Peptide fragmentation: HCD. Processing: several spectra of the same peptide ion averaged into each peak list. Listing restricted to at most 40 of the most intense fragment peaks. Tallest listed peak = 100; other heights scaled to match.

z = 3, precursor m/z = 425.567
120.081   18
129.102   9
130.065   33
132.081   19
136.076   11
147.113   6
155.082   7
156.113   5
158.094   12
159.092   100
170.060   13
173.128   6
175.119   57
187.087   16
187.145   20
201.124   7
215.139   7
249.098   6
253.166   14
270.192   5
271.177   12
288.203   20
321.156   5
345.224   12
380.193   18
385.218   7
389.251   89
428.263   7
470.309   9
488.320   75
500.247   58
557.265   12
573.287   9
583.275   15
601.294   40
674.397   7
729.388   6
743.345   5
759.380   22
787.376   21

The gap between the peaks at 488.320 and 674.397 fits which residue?
The residue mass of tryptophan (W) is 186.079, which matches the gap of 186.077.

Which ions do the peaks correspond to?
ion	m/z
y1 +R	175.119
y2 +L	288.203
y3 +T	389.251
y4 +V	488.320
y5 +W	674.397
b2 +LR	270.192
b3 +D	385.218
b4 +D	500.247
b5 +T	601.294
b6 +W	787.376
y1-NH3	158.094
y2-NH3	271.177
y4-H2O	470.309
b2-NH3	253.166
a6	759.380
VT-CO internal	173.128
TL-CO internal	187.145
VT internal	201.124
TL internal	215.139
Imm-W	159.092

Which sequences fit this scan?
LRDDTWVTLR
Certainty: 0.99

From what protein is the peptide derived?
Protein YgiW (ygiW, P0ADU5), residues 55 to 64.

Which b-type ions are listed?
b2, b3, b4, b5 and b6.